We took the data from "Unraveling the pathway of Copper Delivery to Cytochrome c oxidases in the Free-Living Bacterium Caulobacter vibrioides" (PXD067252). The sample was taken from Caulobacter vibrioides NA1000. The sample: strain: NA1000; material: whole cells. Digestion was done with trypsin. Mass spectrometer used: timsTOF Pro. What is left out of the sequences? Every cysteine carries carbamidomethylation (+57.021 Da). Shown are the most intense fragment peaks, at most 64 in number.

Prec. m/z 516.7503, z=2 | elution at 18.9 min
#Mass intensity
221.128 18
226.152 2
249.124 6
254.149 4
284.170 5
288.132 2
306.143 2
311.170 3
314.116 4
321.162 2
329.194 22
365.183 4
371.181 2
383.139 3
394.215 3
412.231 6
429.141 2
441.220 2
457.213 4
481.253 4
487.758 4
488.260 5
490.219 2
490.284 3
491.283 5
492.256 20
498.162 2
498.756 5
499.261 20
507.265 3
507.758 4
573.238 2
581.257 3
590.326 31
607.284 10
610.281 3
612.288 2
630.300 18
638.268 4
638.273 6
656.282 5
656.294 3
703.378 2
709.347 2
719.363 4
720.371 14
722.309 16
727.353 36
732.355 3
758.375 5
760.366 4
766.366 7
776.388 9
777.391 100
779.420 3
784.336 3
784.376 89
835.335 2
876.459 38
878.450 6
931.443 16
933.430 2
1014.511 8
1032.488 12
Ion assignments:
221.128,a2
249.124,b2
284.170,y2
288.132,b3-H2O
306.143,b3
394.215,y4-H2O
412.231,y4
457.213,y9-H2O++
481.253,y5-H2O
499.261,y5
612.288,y6-H2O
630.300,y6
709.347,y7-H2O
727.353,y7
766.366,y8-H2O
784.376,y8
931.443,y9
1032.488,precursor
Top hit: TFGPMSGAHK
Est. probability: 99%
Other contenders: n/a
PTMs: none
Elemental formula: C45H69N13O13S
Bond coverage: 7 of 9
Source protein: Lipid A biosynthesis lauroyl acyltransferase (CCNA_02333, A0A0H3C8T4)
Position in protein: 46-55
Species: Caulobacter vibrioides
Neutral mass: 1031.486 Da
Probably co-isolated: GPVGETNSLR (2+, m/z 515.27): b3 254.149, b4 311.170, y5 590.326, y6 719.363, y7 776.388